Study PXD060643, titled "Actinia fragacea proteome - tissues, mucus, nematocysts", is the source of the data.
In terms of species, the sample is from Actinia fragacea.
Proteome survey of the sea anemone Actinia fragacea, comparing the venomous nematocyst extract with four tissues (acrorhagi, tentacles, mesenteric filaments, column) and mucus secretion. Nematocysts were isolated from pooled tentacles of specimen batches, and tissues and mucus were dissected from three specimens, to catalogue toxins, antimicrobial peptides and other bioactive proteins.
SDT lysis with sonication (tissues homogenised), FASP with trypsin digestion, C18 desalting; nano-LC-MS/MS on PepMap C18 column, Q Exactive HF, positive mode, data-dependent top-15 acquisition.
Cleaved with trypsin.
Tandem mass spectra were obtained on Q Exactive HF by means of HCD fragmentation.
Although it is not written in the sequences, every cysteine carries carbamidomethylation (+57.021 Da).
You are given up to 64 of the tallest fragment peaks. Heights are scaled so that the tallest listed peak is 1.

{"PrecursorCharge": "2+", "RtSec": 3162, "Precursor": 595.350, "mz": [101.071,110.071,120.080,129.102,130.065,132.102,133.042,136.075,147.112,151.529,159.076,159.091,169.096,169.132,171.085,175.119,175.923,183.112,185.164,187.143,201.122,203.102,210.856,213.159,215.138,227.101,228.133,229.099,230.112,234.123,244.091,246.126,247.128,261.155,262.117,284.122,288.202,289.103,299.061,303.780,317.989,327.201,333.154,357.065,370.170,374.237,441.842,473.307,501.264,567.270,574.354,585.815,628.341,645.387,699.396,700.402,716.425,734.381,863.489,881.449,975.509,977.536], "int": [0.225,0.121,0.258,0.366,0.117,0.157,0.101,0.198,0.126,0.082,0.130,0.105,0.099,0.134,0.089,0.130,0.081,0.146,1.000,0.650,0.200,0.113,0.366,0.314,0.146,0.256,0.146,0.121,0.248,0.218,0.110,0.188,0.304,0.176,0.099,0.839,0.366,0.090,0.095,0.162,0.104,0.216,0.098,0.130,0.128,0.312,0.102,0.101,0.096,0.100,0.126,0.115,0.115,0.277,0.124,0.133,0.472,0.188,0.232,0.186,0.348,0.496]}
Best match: VLNFAATVLNK
Confidence: secure
Monoisotopic mass: 1188.6867 Da; Backbone bonds with an ion: 9 of 10; Source protein: Uncharacterized protein LOC116300680 isoform X1 (LOC116300680, A0A6P8IFD1); Location: 1541-1551
Identified fragments: 185.164 (a2) | 977.536 (y9) | 716.425 (y7) | 129.102 (y1-H2O) | 213.159 (b2) | 374.237 (y3) | 645.387 (y6) | 120.080 (Imm-F) | 863.489 (y8) | 327.201 (b3) | 261.155 (y2) | 147.112 (y1) | 574.354 (y5) | 699.396 (y7-NH3) | 473.307 (y4) | 333.154 (NFA internal)